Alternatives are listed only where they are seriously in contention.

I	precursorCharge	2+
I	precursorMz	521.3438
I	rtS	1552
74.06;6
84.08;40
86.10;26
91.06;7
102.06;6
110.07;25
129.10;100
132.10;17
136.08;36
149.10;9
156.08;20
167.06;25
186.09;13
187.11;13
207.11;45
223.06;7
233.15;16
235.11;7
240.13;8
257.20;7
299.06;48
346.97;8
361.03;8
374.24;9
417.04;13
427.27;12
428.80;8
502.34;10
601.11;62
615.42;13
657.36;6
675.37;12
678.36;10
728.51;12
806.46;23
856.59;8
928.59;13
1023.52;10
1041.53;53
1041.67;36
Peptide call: GQKIIKKNL
Chance of being right: 90%
Other candidates: QGKLLRTIL [5%]
PTMs: none
Molecular formula: C47H88N14O12
Calculated mass: 1040.6706 Da
Error: +2.3 ppm
Intensity explained: 25%
Bonds covered: 6 of 8
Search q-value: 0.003
Protein match: Polycomb protein SUZ12 (SUZ12, Q15022)
Position in protein: 644-652
Taxon: Homo sapiens
Order not fixed by the main ion series: G1-Q2, K7-N8
Ion assignments for the first candidate: y1 132.10, y3 374.24, y4 502.34, y5 615.42, y6 728.51, y7 856.59, y7²⁺ 428.80, b2 186.09, b4 427.27, precursor 1041.67, immonium K-NH3 84.08, immonium L/I 86.10

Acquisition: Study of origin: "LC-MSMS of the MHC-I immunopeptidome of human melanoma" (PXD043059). The sample originates from Homo sapiens. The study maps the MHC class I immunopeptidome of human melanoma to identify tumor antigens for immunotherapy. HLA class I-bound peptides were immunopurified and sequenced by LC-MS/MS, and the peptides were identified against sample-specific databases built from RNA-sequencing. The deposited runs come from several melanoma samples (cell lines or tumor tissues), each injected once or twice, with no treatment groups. The sample: extract: MHC class I immunoprecipitated peptides. The peptides went into the measurement without being digested by a protease. What were the spectra measured on? orbitrap.